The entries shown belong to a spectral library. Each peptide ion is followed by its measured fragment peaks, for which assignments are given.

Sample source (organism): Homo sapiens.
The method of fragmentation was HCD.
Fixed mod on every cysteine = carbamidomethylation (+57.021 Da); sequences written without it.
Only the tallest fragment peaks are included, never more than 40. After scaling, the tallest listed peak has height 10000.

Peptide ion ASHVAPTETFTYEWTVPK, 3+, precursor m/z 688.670
[101.071,1053]
[102.055,1792] <immonium E>
[110.072,1285] <immonium H>
[120.081,10000] <immonium F>
[129.102,1738] <y(1)-18>
[130.065,6343]
[130.086,1061] <y(1)-17>
[136.076,2915] <immonium Y>
[145.061,3030]
[147.113,2159] <y(1)>
[159.092,3657] <immonium W>
[170.060,1190]
[200.103,1691]
[216.098,1454]
[221.128,1633] <internal TF-28>
[226.155,1434] <y(2)-18>
[235.119,1267]
[237.123,1288]
[244.165,9092] <y(2)>
[249.124,1096] <internal TF>
[288.135,1306] <internal WT>
[293.112,1183] <internal YE>
[296.135,2783] <b(3)>
[343.234,1575] <y(3)>
[395.203,2844] <b(4)>
[397.203,1895]
[399.165,1194]
[438.714,1746] <b(9)-18^2+>
[466.241,5596] <b(5)>
[510.267,5659]
[571.251,1028]
[630.363,2278] <y(5)>
[664.341,996] <b(7)>
[759.402,2554] <y(6)>
[793.396,8799]
[876.421,2812] <b(9)-18>
[894.431,2118] <b(9)>
[922.468,2717] <y(7)>
[1023.511,3821] <y(8)>
[1136.573,1267]
Confidence in the match: very strong

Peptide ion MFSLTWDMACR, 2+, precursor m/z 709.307
[120.081,1522] <immonium F>
[129.102,4158]
[136.076,6382]
[147.113,1113]
[157.097,2537]
[173.128,1201]
[175.119,1407] <y(1)>
[183.149,2717]
[206.100,2646]
[211.144,1202]
[235.108,1128] <internal FS>
[235.119,2512]
[251.121,10000] <a(2)>
[279.116,3740] <b(2)>
[302.172,778] <internal SLT>
[318.124,1057] <y(2)-17>
[320.161,1429]
[348.137,3635] <b(3)-18>
[366.145,2274] <b(3)>
[389.161,801] <y(3)-17>
[403.160,832] <internal TWD>
[406.187,1232] <y(3)>
[444.243,2649]
[529.222,1558]
[537.227,5742] <y(4)>
[576.296,750]
[628.291,2291]
[652.253,4199] <y(5)>
[653.370,932]
[739.360,915]
[741.375,1699]
[790.430,978]
[838.334,6294] <y(6)>
[838.426,1201]
[887.481,4688]
[939.381,7539] <y(7)>
[1052.463,2559] <y(8)>
[1097.617,1769]
[1139.496,7983] <y(9)>
[1286.564,1364] <y(10)>
Confidence in the match: very strong

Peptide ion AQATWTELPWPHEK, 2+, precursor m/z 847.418
[120.081,2048]
[130.065,1001]
[159.092,1322] <immonium W>
[173.092,748] <internal AT>
[183.076,2479] <b(2)-17>
[185.092,1048]
[192.884,843]
[200.103,8003] <b(2)>
[217.097,648]
[234.124,4539]
[235.118,1637] <internal PH>
[262.119,932]
[262.151,928]
[271.140,2491] <b(3)>
[276.155,901] <y(2)>
[288.134,800] <internal TW>
[341.160,677]
[354.177,1227] <b(4)-18>
[364.162,681] <internal PHE>
[372.188,1588] <b(4)>
[388.208,1985]
[413.214,1217] <y(3)>
[464.261,1353]
[480.250,2576]
[492.256,823] <y(4)-18>
[510.267,10000] <y(4)>
[540.256,1234] <b(5)-18>
[579.288,771]
[775.409,2732]
[793.399,8096] <y(6)>
[862.443,874]
[906.483,2690] <y(7)>
[941.476,751]
[959.494,4983]
[1035.524,1899] <y(8)>
[1136.573,4492] <y(9)>
[1220.606,2612]
[1322.653,3416] <y(10)>
[1423.701,2067] <y(11)>
[1494.736,2162] <y(12)>
Confidence in the match: very strong

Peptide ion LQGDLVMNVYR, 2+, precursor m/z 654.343
[101.071,941] <immonium Q>
[110.071,1199]
[120.081,1599]
[129.102,3052]
[131.118,6030]
[136.076,1379] <immonium Y>
[147.112,1199]
[157.097,2068]
[169.133,980]
[175.119,3625] <y(1)>
[185.091,1065]
[187.143,1047]
[201.123,1311]
[208.096,1252]
[225.123,2551] <b(2)-17>
[242.149,3425] <b(2)>
[270.144,873]
[286.103,1492]
[287.170,938]
[300.119,1259]
[301.114,979] <internal QGD>
[328.113,854]
[338.181,1431] <y(2)>
[369.175,1016]
[397.171,997] <b(4)-17>
[399.185,1170]
[430.276,1439]
[543.360,1407]
[551.298,1530] <y(4)>
[588.793,1173] <y(10)-18^2+>
[589.295,1915]
[658.390,1465]
[682.334,4448] <y(5)>
[774.412,901]
[781.401,3047] <y(6)>
[870.471,1608]
[894.485,3369] <y(7)>
[1009.498,951]
[1066.532,10000] <y(9)>
[1177.550,1327]
Confidence in the match: very strong